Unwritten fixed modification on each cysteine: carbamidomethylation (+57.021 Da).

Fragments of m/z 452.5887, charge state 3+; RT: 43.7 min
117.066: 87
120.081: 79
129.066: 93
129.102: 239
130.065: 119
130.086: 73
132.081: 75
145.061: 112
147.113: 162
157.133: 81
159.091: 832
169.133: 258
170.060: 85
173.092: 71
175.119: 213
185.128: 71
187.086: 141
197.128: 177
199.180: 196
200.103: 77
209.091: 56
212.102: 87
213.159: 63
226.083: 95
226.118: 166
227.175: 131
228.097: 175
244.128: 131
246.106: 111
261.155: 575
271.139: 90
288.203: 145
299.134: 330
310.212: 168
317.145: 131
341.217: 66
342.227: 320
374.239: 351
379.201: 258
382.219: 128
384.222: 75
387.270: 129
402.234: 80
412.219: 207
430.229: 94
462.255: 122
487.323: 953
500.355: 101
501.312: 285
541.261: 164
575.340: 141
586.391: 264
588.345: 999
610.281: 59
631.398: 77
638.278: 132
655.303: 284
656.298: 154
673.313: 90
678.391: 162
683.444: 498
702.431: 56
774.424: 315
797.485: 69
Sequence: SGTALENPVLLNK
Probability correct: 99%
PTMs: none
Share of listed intensity explained: 56%
Backbone bonds with an ion: 11 of 12
Protein match: Ubiquitin-like modifier-activating enzyme ATG7 (ATG7, O95352)
Protein positions: 118-130
Organism: Homo sapiens
Neutral mass: 1354.744 Da
Stretches of unproven order: S1-G2
Peak assignments: 487.323 y4 | 261.155 y2 | 683.444 y6 | 374.239 y3 | 299.134 b4-H2O | 342.227 y6++ | 655.303 b7-H2O | 586.391 y5 | 169.133 internal PV-CO | 129.102 y1-H2O | 412.219 b5-H2O | 199.180 internal LL-CO | 197.128 internal PV | 228.097 b3-H2O | 310.212 internal PVL | 541.261 b6-H2O | 147.113 y1 | 317.145 b4 | 227.175 internal LL | 244.128 y2-NH3 | 145.061 b2 | 246.106 b3 | 430.229 b5 | 673.313 b7 | 212.102 internal NP | 117.066 a2 | 157.133 internal AL-CO | 402.234 a5 | 130.086 y1-NH3 | 185.128 internal AL | 173.092 internal TA | 797.485 y7 | 341.217 internal LLN | 213.159 internal VL

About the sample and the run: organism=Homo sapiens. Proteolysis: trypsin. Peptide fragmentation: HCD.